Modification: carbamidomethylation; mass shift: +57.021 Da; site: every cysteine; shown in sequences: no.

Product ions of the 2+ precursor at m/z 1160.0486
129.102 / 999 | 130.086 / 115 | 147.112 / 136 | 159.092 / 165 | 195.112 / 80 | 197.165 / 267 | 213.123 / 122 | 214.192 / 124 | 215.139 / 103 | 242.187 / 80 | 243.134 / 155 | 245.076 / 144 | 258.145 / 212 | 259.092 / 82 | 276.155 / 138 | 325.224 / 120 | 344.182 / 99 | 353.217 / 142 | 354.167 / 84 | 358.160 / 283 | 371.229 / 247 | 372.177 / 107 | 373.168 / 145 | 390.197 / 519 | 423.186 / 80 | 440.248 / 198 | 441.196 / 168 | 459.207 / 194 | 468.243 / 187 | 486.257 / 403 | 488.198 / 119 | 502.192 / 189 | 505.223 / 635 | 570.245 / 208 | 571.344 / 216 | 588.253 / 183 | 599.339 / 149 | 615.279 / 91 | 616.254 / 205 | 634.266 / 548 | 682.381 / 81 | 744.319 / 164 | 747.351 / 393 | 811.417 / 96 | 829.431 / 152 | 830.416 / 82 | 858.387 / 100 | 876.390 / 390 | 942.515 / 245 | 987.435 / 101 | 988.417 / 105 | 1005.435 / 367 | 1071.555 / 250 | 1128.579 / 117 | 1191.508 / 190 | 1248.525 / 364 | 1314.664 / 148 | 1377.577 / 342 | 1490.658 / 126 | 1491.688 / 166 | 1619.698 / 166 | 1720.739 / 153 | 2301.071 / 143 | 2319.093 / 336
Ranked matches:
#1 KIEDLTELEGWEELEDNEK	very strong, 99%
Calculated monoisotopic mass: 2318.0802 Da; Precursor mass error: +1.1 ppm; Intensity explained: 84%; Bonds covered: 17 of 18; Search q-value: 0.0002; Observed mass: 2318.083 Da
Peak identities: 129.10 is y1-H2O, 130.09 is y1-NH3, 147.11 is y1, 159.09 is imm(W), 214.19 is a2, 215.14 is int(LT), 242.19 is b2, 243.13 is int(IE), 245.08 is int(ED), 258.15 is y2-H2O, 259.09 is int(EE), 276.16 is y2, 344.18 is int(LTE), 353.22 is b3-H2O, 354.17 is int(ELE-H2O), 358.16 is int(IED), 371.23 is b3, 372.18 is int(ELE), 373.17 is y3-NH3, 390.20 is y3, 459.21 is int(EDLT), 468.24 is b4-H2O, 486.26 is b4, 488.20 is y4-NH3, 502.19 is int(EGWE), 505.22 is y4, 571.34 is a5, 599.34 is b5, 616.25 is y5-H2O, 634.27 is y5, 682.38 is b6-H2O, 747.35 is y6, 811.42 is b7-H2O, 829.43 is b7, 858.39 is y7-H2O, 876.39 is y7, 942.52 is b8, 987.44 is y8-H2O, 988.42 is y8-NH3, 1005.44 is y8, 1071.56 is b9, 1128.58 is b10, 1191.51 is y9, 1248.53 is y10, 1314.66 is b11, 1377.58 is y11, 1490.66 is y12, 1619.70 is y13, 1720.74 is y14, 2319.09 is prec

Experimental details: The proteins had been digested by trypsin. MS instrument: Orbitrap Fusion Lumos.